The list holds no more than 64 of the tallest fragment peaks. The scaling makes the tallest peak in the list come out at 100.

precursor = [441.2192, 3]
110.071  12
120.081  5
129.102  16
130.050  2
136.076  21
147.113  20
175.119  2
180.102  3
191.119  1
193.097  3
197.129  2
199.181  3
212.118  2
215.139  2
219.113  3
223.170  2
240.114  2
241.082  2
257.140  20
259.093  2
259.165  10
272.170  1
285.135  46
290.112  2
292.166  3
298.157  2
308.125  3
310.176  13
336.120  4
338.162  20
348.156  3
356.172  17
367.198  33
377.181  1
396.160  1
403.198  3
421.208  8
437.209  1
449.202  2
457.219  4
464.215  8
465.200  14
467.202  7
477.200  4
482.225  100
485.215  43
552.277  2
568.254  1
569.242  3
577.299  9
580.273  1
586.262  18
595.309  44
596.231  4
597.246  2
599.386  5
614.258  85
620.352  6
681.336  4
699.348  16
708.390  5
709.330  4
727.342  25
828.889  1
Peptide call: HFAEELLN[+0.9840]GYK
Estimated confidence: near certain
Competing matches: none
Modifications: deamidation on N8; Elemental formula: C61H88N14O19; Calculated monoisotopic mass: 1320.6350 Da; Precursor mass error: +0.6 ppm; Intensity explained: 87%; Neutral mass: 1320.636 Da; Order not fixed by the main ion series: H1-F2
Fragment annotation: 147.11 is y1; 310.18 is y2; 367.20 is y3; 482.23 is y4; 595.31 is y5; 298.16 is y5(2+); 708.39 is y6; 285.14 is b2; 356.17 is b3; 485.22 is b4; 614.26 is b5; 727.34 is b6; 129.10 is y1-18; 292.17 is y2-18; 464.22 is y4-18; 465.20 is y4-17; 338.16 is b3-18; 467.20 is b4-18; 709.33 is b6-18; 257.14 is a2; 457.22 is a4; 586.26 is a5; 699.35 is a6; 191.12 is FA-28 internal; 219.11 is FA internal; 241.08 is EE-18 internal; 259.09 is EE internal; 336.12 is N[+0.9840]GY internal; 348.16 is FAE internal; 449.20 is LN[+0.9840]GY internal; 477.20 is FAEE internal; 110.07 is imm. H; 120.08 is imm. F; 136.08 is imm. Y

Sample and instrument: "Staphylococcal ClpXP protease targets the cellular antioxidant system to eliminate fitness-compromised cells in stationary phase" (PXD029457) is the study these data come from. The sample was obtained from Staphylococcus aureus. Proteolytic enzyme: trypsin. Instrument used: Orbitrap Fusion Lumos.